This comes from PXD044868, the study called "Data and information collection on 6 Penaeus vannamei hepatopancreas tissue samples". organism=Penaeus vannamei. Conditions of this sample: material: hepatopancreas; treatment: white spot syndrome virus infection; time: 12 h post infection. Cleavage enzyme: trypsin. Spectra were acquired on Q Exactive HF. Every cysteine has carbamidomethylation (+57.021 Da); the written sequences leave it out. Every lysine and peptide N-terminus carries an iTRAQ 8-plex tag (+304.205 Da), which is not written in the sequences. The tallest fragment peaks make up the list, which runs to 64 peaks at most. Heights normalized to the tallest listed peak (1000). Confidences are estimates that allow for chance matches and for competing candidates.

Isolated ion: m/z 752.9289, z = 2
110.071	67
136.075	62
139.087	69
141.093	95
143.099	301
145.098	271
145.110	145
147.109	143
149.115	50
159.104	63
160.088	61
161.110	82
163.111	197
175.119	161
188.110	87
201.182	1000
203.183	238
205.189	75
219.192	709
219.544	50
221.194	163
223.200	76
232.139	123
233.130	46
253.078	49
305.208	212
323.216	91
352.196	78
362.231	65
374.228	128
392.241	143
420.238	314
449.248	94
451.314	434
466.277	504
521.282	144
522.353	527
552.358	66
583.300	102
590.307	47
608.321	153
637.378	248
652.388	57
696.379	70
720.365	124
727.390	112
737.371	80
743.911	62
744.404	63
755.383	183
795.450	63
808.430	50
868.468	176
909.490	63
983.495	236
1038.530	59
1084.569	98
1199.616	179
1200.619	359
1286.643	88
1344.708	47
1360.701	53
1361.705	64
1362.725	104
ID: SESFIN(deam)AK
Certainty: 99%
Close rivals: none close
Mass error: +2.5 ppm | Share of listed intensity explained: 28% | Bonds covered: 7 of 7 | Measured neutral mass: 1503.843 Da | Order not fixed by the main ion series: none
Peak labels: intact tag at 305.208, b1 at 392.241, y1 at 451.314, b2 at 521.282, y2 at 522.353, b3-18 at 590.307, b3 at 608.321, y3 at 637.378, a4 at 727.390, b4-18 at 737.371, precursor-18^2 at 743.911, precursor-17^2 at 744.404, b4 at 755.383, b5 at 868.468, b6 at 983.495